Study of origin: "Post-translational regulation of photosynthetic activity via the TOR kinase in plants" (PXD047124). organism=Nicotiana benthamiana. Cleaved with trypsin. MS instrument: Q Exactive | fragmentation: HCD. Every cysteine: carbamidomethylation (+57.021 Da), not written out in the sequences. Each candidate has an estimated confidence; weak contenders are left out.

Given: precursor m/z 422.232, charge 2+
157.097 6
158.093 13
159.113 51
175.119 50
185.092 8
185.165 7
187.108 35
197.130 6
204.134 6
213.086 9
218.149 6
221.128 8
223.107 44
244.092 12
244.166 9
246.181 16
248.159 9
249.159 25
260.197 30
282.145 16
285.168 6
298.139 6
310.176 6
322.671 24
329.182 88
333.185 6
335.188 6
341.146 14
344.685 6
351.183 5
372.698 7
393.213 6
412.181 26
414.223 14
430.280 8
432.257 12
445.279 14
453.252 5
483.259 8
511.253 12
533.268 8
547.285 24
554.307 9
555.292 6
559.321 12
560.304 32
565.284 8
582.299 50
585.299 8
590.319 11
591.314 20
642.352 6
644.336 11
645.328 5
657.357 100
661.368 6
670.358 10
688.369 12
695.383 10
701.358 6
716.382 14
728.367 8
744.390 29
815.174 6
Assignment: VSPDQAVK
Estimated probability: 98%
Calculated monoisotopic mass: 842.4498 Da
Explained intensity: 40%
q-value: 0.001
Observed mass: 842.449 Da
Order not fixed by the main ion series: Q5-A6, V7-K8
Explained peaks: a2 = 159.113 | b2 = 187.108 | y2 = 246.181 | y6++ = 329.182 | internal-PDQ = 341.146 | y7++ = 372.698 | internal-PDQA = 412.181 | y4 = 445.279 | internal-PDQAV = 511.253 | y5 = 560.304 | y6 = 657.357 | y7 = 744.390